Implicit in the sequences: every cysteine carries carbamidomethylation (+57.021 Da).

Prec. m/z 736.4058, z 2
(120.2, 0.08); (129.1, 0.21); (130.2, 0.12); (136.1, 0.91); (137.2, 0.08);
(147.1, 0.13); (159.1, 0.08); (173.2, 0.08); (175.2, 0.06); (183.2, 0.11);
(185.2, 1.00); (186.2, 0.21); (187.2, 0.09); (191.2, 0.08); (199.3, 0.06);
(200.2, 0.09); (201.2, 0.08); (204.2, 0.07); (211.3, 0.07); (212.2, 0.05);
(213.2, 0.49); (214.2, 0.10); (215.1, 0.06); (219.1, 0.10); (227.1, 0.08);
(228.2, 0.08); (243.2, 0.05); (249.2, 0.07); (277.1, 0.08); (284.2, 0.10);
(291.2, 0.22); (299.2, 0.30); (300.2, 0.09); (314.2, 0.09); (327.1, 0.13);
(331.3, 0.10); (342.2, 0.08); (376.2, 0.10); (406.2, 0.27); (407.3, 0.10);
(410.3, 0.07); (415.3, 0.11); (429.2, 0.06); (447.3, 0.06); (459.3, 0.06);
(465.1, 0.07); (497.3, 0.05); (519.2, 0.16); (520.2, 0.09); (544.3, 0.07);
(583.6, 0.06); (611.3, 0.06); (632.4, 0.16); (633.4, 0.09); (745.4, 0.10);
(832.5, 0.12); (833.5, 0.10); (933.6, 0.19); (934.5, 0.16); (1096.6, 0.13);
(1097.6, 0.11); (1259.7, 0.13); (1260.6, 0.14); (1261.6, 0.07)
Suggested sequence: VIYYTSLLIDSGK
Confidence: 99%
Molecular formula: C69H110N14O21; Theoretical neutral mass: 1470.7970 Da; Cleavages seen: 11 of 12; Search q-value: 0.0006
Annotation:
129.1  y1-H2O
136.1  Y immonium
147.1  y1
185.2  a2
204.2  y2
213.2  b2
291.2  y3
376.2  b3
406.2  y4
407.3  y4+i
519.2  y5
632.4  y6
745.4  y7
832.5  y8
933.6  y9
1096.6  y10
1097.6  y10+i
1259.7  y11

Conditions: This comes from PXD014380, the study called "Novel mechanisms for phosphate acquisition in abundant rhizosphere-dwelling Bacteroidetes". The sample material stems from Flavobacterium sp. 316. The peptides come from proteins digested with trypsin. Spectra from Orbitrap Fusion ETD. Fragment m/z values are accurate only to about 0.5.